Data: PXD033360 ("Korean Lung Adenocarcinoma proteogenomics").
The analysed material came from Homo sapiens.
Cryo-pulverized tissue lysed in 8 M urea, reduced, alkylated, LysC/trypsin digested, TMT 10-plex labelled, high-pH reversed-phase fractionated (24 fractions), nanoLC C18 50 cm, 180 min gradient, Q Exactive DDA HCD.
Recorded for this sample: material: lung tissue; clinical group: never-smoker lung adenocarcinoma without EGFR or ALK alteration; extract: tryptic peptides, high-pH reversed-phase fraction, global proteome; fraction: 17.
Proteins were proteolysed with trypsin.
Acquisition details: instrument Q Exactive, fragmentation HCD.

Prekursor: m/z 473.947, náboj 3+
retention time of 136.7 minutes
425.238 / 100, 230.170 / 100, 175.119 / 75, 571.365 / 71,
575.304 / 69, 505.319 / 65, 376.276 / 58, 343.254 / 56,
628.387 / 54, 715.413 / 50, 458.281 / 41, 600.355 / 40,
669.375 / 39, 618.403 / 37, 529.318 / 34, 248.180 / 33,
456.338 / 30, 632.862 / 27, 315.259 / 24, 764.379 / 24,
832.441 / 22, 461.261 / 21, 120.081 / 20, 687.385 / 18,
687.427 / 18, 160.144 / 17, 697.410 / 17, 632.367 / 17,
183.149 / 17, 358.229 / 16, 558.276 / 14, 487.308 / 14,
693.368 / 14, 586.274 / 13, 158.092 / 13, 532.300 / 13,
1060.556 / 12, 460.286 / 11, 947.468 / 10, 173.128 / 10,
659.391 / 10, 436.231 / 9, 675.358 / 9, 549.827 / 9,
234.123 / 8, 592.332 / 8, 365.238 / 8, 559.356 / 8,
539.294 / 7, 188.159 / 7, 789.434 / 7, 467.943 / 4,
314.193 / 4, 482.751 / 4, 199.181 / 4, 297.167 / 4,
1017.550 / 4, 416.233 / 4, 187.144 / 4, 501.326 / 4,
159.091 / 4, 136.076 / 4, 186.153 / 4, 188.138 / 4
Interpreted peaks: 175.119 [y1]; 592.332 [y4]; 425.238 [y7(2+)]; 482.751 [y8(2+)]; 539.294 [y9(2+)]; 343.254 [b1]; 456.338 [b2]; 571.365 [b3]; 628.387 [b4]; 715.413 [b5]; 158.092 [y1-17]; 314.193 [y2-17]; 461.261 [y3-17]; 575.304 [y4-17]; 832.441 [y7-17]; 416.233 [y7-18(2+)]; 947.468 [y8-17]; 1060.556 [y9-17]; 697.410 [b5-18]; 315.259 [a1]; 687.427 [a5]; 467.943 [p-18(3+)]; 120.081 [immonium F]; 230.170 [intact tag]
Proposed peptide: (+229.16)-LLDGSINFRR [confident, 99%]
Elemental formula: C60[13C]4H107N18[15N]O17
Theoretical neutral mass: 1418.8197 Da
Intensity explained: 54%
Backbone bonds with an ion: 7 of 9
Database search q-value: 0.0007
Protein match: Collagen alpha-3(VI) chain (COL6A3, P12111)
Protein's organism: Homo sapiens
Observed mass: 1418.819 Da
Stretches of unproven order: N7-R9